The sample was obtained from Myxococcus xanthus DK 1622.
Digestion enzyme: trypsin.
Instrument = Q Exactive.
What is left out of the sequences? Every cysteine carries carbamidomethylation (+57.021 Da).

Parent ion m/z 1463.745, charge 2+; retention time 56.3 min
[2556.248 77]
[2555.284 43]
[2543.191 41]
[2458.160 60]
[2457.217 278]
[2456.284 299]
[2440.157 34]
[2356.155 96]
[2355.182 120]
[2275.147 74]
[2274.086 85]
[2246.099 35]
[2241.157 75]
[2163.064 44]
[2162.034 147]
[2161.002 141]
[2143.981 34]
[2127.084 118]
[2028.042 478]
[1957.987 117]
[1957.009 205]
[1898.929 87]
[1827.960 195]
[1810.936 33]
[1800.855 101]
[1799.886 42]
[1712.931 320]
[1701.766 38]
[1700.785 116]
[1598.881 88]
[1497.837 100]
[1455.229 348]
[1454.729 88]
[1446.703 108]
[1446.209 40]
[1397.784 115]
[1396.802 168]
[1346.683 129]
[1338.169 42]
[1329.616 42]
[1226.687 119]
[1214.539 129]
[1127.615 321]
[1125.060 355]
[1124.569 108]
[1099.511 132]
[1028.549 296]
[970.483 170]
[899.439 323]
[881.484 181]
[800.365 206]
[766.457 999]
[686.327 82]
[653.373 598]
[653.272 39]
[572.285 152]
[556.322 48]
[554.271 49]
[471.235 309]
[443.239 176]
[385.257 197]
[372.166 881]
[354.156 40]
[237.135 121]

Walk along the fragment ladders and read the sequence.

A neutral mass of 2925.475 Da follows from the precursor at m/z 1463.745 with charge 2+.

y ions: C-terminus first, starting mass water plus a proton (19.018):
y(n) 385.257: +366.239 = a gap of unknown composition
y(n) 556.322: +171.065 = a gap that fits G + N (order open)
y(n) 653.373: +97.051 = P
y(n) 766.457: +113.084 = L/I
y(n) 881.484: +115.027 = D
y(n) 1028.549: +147.065 = F
y(n) 1127.615: +99.066 = V
y(n) 1226.687: +99.072 = V
y(n) 1396.802: +170.115 = a gap that fits A + V, or G + L/I (order open)
y(n) 1497.837: +101.035 = T
y(n) 1598.881: +101.044 = T
y(n) 1712.931: +114.050 = N
y(n) 1827.960: +115.029 = D
y(n) 1957.009: +129.049 = E
y(n) 2028.042: +71.033 = A
y(n) 2241.157: +213.115 = a gap that fits G + R, or N + V (order open)
y(n) 2355.182: +114.025 = N
y(n) 2555.284: +200.102 = a gap that fits L/I + S, or T + V (order open)
Whole peptide (MH+) minus the last y ion: 371.20 = a gap of unknown composition

The b series is read from the N-terminus and starts from a proton (1.007):
b(n) 372.166: +371.159 = a gap of unknown composition
b(n) 471.235: +99.069 = V
b(n) 572.285: +101.050 = T
b(n) 686.327: +114.042 = N
b(n) 800.365: +114.038 = N
b(n) 899.439: +99.074 = V
b(n) 970.483: +71.044 = A
b(n) 1099.511: +129.028 = E
b(n) 1214.539: +115.028 = D
b(n) 1700.785: +486.246 = a gap of unknown composition
b(n) 1898.929: +198.144 = a mass that would fit V + V

These singly charged ions give only part of the sequence: <gap 371.159>VTNNVAEDNTT<gap 170.115>VVFDLP<gap 171.065><gap 366.239>. Read L as L or I.

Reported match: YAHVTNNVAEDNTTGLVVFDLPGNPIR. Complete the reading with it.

YAH weighs 371.159, for the gap of 371.159.
GL weighs 170.106, for the gap of 170.115.
GN weighs 171.064, for the gap of 171.065.
PIR weighs 366.238, for the gap of 366.239.
The whole peptide comes to 2925.462 Da, against 2925.475 measured.

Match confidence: 90%
Peak identities: HV internal 237.135, b3-H2O 354.156, b3 372.166, y3 385.257, a4 443.239, b4 471.235, b5-H2O 554.271, y5 556.322, b5 572.285, y6 653.373, b6 686.327, y7 766.457, b7 800.365, y8 881.484, b8 899.439, b9 970.483, y9 1028.549, b10 1099.511, y10 1127.615, b11 1214.539, y11 1226.687, y25-NH3++ 1338.169, y25++ 1346.683, y13 1396.802, parent-H2O++ 1454.729, parent-NH3++ 1455.229, y14 1497.837, y15 1598.881, b16 1700.785, y16 1712.931, b17 1799.886, y17-NH3 1810.936, y17 1827.960, b18 1898.929, y18 1957.009, y19 2028.042, y20 2127.084, b20-NH3 2143.981, b20 2161.002, y21 2241.157, a21 2246.099, b21 2274.086, y22 2355.182, y23 2456.284, y24 2555.284